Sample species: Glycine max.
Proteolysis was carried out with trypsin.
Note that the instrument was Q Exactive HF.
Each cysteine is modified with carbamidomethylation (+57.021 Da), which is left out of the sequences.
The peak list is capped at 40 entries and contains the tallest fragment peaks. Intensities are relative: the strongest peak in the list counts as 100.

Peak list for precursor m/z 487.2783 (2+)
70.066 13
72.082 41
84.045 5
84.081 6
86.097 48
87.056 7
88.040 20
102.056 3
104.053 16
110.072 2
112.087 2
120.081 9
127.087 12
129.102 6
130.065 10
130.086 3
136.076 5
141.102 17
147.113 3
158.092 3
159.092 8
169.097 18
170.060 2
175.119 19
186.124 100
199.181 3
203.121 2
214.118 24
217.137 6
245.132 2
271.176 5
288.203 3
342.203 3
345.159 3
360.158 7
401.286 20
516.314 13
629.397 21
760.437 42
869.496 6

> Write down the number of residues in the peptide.
Peptide length = 8 residues.

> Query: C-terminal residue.
Arginine (R)

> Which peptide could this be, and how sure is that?
- NVMLDLLR [0.99]

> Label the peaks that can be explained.
72.082: imm(V)
86.097: imm(L/I)
87.056: a1
88.040: imm(D)
104.053: imm(M)
112.087: imm(R-NH3)
158.092: y1-NH3
175.119: y1
186.124: a2
214.118: b2
217.137: ML-CO internal
245.132: ML internal
271.176: y2-NH3
288.203: y2
342.203: LDL internal
345.159: b3
360.158: MLD internal
401.286: y3
516.314: y4
629.397: y5
760.437: y6

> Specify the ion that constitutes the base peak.
m/z: 186.124 | Ion: a2 | Description: the first 2 residues (NV), charge 1+, minus CO

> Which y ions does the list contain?
y1, y2, y3, y4, y5 and y6.

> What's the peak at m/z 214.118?
m/z 214.118 is assigned as b2, that is, the first 2 residues (NV), charge 1+.